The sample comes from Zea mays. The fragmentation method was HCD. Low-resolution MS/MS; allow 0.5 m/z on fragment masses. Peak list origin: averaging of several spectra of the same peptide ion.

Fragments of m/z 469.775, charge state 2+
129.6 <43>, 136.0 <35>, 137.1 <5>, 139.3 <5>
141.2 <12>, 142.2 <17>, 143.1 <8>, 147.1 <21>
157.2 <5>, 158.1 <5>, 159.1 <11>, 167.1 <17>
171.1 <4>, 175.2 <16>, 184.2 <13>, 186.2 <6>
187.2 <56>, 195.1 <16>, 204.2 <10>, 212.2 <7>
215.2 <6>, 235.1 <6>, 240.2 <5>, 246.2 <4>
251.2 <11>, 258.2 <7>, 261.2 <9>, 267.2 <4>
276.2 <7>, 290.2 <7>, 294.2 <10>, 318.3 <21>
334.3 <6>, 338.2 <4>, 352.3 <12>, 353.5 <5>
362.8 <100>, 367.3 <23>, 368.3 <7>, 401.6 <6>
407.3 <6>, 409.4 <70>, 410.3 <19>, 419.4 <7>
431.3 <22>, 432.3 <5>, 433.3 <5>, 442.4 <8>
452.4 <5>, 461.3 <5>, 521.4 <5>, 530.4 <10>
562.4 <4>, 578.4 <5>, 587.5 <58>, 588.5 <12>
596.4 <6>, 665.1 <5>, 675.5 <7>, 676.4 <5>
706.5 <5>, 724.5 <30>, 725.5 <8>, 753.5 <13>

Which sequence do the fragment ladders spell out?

With m/z 469.775 and charge 2+, the precursor has a neutral mass of 937.535 Da.

y ladder as read from the C-terminus, with water plus a proton (19.018) as the base:
y1 147.1: +128.1 = K/Q
y2 204.2: +57.1 = G
y3 261.2: +57.0 = G
y4 318.3: +57.1 = G
y5 431.3: +113.0 = L/I
y6 530.4: +99.1 = V
y7 587.5: +57.1 = G
y8 724.5: +137.0 = H
How far from the last y ion to MH+? 214.0 = a gap (could be D + V, or L/I + T, in either order)

Starting from a proton (1.007), the b series reads from the N-terminus:
b2 215.2: +214.2 = a gap (could be D + V, or L/I + T, in either order)
b3 352.3: +137.1 = H
b4 409.4: +57.1 = G

So far the sequence reads [gap 214.2]HGVLGGG(K/Q), with masses in place of the unread parts. Mass does not tell L from I, so L stands for either.

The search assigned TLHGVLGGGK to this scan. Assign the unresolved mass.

214.2: TL, 214.132 by calculation
Peptide mass: 937.535 Da (calculated).

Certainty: high, 99%
Annotated peaks: 147.1 = y1, 186.2 = y2-H2O, 187.2 = a2, 204.2 = y2, 215.2 = b2, 261.2 = y3, 294.2 = y7++, 318.3 = y4, 334.3 = b3-H2O, 352.3 = b3, 362.8 = y8++, 409.4 = b4, 410.3 = b4 M+1, 419.4 = y9++, 431.3 = y5, 432.3 = y5 M+1, 530.4 = y6, 587.5 = y7, 588.5 = y7 M+1, 706.5 = y8-H2O, 724.5 = y8, 725.5 = y8 M+1